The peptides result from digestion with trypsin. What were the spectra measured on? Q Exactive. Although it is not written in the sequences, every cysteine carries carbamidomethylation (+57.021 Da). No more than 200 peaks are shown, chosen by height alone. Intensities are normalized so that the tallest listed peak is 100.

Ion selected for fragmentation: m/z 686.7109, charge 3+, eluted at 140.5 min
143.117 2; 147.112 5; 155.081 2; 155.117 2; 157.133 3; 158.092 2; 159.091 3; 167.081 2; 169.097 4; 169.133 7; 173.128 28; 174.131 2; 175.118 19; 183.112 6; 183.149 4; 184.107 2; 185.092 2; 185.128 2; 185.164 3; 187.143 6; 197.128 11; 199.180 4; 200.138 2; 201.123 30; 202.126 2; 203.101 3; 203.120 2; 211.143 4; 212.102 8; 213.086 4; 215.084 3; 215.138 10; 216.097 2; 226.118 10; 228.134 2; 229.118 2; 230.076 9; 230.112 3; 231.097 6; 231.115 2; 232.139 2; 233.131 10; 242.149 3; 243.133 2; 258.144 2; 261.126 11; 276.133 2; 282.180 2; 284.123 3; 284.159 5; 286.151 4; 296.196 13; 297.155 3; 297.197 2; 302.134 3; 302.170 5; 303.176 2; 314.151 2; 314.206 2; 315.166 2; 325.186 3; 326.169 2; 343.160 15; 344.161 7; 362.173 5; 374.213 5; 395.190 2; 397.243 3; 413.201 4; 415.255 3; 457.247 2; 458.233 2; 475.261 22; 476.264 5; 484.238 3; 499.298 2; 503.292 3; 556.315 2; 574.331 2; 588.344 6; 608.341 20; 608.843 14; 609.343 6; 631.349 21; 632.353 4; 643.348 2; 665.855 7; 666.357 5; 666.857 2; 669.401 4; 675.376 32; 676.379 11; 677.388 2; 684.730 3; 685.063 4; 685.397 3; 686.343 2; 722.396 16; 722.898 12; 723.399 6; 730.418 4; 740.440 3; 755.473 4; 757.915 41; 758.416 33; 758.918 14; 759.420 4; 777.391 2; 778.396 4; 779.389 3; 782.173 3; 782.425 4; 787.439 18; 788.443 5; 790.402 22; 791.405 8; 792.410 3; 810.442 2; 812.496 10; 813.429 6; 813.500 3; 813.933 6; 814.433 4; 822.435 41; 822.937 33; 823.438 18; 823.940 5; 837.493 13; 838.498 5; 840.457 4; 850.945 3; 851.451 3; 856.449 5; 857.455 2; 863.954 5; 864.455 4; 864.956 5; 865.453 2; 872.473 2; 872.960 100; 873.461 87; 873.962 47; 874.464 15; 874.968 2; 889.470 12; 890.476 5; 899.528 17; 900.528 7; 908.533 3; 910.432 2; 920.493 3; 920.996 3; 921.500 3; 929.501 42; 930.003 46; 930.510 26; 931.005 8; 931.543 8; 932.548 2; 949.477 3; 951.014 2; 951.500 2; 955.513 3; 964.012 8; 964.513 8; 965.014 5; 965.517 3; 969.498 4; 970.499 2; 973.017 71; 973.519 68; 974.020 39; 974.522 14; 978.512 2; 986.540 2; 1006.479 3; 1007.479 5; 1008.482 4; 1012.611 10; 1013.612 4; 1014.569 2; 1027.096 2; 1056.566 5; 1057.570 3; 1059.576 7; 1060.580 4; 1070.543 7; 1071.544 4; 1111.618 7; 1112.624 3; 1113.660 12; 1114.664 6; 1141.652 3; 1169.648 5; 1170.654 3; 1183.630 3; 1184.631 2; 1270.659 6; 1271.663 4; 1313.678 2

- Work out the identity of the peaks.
  - int AL-CO, 157.13
- y1-NH3, 158.09
- a2, 173.13
- a2 isotope, 174.13
- y1, 175.12
- b2-H2O, 183.11
- int AL, 185.13
- int IT-CO, 187.14
- int IT-H2O, 197.13
- b2, 201.12
- b2 isotope, 202.13
- int TE-CO, 203.10
- int TE-H2O, 213.09
- int IT, 215.14
- int LD, 229.12
- int TE, 231.10
- int TEA-H2O, 284.12
- int SIT-H2O, 284.16
- y2-NH3, 286.15
- b3-H2O, 296.20
- b3-H2O isotope, 297.20
- int TEA, 302.13
- int SIT, 302.17
- b3, 314.21
- y3, 374.21
- b4-H2O, 397.24
- b4, 415.26
- y4-H2O, 457.25
- y4-NH3, 458.23
- y4, 475.26
- y4 isotope, 476.26
- y5, 588.34
- y11++, 608.34
- y11++ isotope, 608.84
- y11++ 2nd isotope, 609.34
- y12++, 665.86
- y12++ isotope, 666.36
- y12++ 2nd isotope, 666.86
- y6, 675.38
- y6 isotope, 676.38
- y6 2nd isotope, 677.39
- y13++, 722.40
- y13++ isotope, 722.90
- y13++ 2nd isotope, 723.40
- y14++, 757.92
- y14++ isotope, 758.42
- y14++ 2nd isotope, 758.92
- y14++ 3rd isotope, 759.42
- y7, 790.40
- y7 isotope, 791.41
- y7 2nd isotope, 792.41
- y15-H2O++, 813.43
- y15-H2O++ isotope, 813.93
- y15-H2O++ 2nd isotope, 814.43
- y15++, 822.44
- y15++ isotope, 822.94
- y15++ 2nd isotope, 823.44
- y15++ 3rd isotope, 823.94
- y16-H2O++, 863.95
- y16-H2O++ isotope, 864.46
- y16-H2O++ 2nd isotope, 864.96
- y16-H2O++ 3rd isotope, 865.45
- y16++, 872.96
- y16++ isotope, 873.46
- y16++ 2nd isotope, 873.96
- y16++ 3rd isotope, 874.46
- y8, 889.47
- y8 isotope, 890.48
- y17-H2O++, 920.49
- y17-H2O++ isotope, 921.00
- y17-H2O++ 2nd isotope, 921.50
- y17++, 929.50
- y17++ isotope, 930.00
- y17++ 2nd isotope, 930.51
- y17++ 3rd isotope, 931.01
- y18-H2O++, 964.01
- y18-H2O++ isotope, 964.51
- y18-H2O++ 2nd isotope, 965.01
- y18-H2O++ 3rd isotope, 965.52
- y18++, 973.02
- y18++ isotope, 973.52
- y18++ 2nd isotope, 974.02
- y18++ 3rd isotope, 974.52
- b10, 1056.57
- b10 isotope, 1057.57
- y10, 1059.58
- y10 isotope, 1060.58
- a11, 1141.65
- b11, 1169.65
- b11 isotope, 1170.65
- y12-NH3, 1313.68

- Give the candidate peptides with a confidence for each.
  ISITEALDRGLVDSITAQR (secure, 99%)